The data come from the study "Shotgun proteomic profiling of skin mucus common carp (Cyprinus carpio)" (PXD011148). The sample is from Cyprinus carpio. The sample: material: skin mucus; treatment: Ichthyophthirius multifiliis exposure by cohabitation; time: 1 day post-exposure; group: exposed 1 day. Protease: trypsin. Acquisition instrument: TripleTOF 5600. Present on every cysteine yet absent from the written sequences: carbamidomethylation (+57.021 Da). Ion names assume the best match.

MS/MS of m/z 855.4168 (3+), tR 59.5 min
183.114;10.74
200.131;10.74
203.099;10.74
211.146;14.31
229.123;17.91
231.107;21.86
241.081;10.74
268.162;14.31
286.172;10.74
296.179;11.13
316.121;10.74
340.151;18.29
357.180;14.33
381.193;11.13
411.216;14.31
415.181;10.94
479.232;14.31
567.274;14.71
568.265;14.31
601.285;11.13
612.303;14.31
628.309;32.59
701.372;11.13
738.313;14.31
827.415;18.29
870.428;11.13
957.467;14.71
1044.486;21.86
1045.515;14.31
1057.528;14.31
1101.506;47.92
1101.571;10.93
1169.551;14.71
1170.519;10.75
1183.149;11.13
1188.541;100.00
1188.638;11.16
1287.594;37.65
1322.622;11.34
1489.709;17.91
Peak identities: 628.31: y5, 870.43: y7, 957.47: y8, 479.23: y8++, 1044.49: y9, 1101.51: y10, 1188.54: y11, 1287.59: y12, 1489.71: y14, 357.18: b3, 381.19: y3-NH3, 1170.52: y11-H2O, 340.15: b3-NH3, 567.27: b5-H2O, 568.27: b5-NH3, 827.42: b7-H2O, 1057.53: b9-H2O
Likeliest peptide: QVEVELFTETTVSGSSEITENHK
How sure: 0.90
PTMs: none | Molecular formula: C109H174N28O43 | Calculated mass: 2563.2290 Da | Intensity explained: 59% | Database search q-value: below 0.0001 | Precursor neutral mass: 2563.229 Da